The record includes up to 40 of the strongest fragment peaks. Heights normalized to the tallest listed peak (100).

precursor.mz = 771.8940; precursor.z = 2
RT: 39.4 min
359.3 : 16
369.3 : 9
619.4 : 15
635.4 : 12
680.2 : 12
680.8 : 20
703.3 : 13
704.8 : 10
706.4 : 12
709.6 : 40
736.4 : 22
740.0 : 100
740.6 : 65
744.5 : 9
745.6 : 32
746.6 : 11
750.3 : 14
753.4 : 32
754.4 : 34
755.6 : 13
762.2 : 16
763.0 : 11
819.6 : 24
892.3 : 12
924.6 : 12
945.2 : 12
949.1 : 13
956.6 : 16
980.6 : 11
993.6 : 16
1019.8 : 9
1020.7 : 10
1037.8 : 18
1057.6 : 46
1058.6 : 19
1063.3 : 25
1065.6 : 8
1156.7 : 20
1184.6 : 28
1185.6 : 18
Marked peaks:
y3	359.3
y5	619.4
y7	819.6
y8	956.6
y9	1057.6
y10	1156.7
y11 2+	635.4
b9	924.6
b10	1037.8
b4-H2O	369.3
y9 isotope	1058.6
Sequence: SSVLVTHAELM[Oxidation]PDK
Conf.: 0.99
Modifications: oxidation on M11
Cleavages seen: 8 of 13
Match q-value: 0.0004

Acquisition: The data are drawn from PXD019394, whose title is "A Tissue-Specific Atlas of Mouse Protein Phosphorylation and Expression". The sample was obtained from Mus musculus. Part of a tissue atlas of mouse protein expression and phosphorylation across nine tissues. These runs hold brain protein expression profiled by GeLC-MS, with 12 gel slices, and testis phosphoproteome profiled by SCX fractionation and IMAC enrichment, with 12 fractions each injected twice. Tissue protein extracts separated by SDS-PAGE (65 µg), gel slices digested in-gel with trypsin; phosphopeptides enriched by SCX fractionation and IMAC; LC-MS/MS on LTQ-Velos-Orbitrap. Enzyme used for proteolysis: trypsin. Fragmentation by CID. The fragment scans are low resolution (about ±0.5 m/z).